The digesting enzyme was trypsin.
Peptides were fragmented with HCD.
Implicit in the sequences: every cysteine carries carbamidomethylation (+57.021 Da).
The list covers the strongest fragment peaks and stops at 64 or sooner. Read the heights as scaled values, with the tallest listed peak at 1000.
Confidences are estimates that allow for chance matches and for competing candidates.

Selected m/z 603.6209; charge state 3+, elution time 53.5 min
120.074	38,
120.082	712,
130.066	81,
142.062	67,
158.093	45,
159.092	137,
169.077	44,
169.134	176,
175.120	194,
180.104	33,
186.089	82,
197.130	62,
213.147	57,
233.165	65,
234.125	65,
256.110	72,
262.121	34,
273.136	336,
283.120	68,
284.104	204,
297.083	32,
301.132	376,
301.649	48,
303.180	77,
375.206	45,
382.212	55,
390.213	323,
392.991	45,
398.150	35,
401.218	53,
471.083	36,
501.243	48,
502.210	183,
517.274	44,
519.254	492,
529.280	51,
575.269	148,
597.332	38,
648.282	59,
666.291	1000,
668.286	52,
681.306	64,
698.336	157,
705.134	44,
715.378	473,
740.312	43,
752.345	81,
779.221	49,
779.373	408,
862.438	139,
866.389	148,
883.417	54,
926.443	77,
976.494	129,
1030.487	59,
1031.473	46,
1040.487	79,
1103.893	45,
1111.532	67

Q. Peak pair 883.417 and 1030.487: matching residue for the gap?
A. The spacing of 147.070 matches phenylalanine (F), whose residue mass is 147.068.

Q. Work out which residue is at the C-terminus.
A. R, that is, arginine.

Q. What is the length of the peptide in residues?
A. Number of residues: 15.

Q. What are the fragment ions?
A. 666.291: y5, 120.082: imm F, 519.254: y4, 715.378: y6-CH4SO, 779.373: y6, 301.132: b2, 273.136: a2, 390.213: y3, 284.104: b2-NH3, 175.120: y1, 502.210: b4, 169.134: int(PV-CO), 698.336: b6, 866.389: b8-NH3, 159.092: imm W, 976.494: y8-CH4SO, 186.089: int(AN), 752.345: b7-NH3, 1040.487: y8, 926.443: y7, 303.180: y2, 283.120: b2-H2O, 1111.532: y9, 234.125: int(NF-CO), 681.306: b6-NH3, 197.130: int(PV), 1030.487: b9, 648.282: y5-H2O, 382.212: int(PVAN), 883.417: b8, 529.280: int(PVANF), 501.243: y4-H2O, 375.206: int(NFI), 158.093: y1-NH3, 398.150: b3-NH3, 262.121: int(NF)

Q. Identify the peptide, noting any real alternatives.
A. NWNSPVANFIM(ox)ESQR (confidence 99%)

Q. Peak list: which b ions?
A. b2, b4, b6, b8 and b9.

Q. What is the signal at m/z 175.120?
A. The peak at m/z 175.120 is the ion y1, which here means the last residue (R), charge 1+.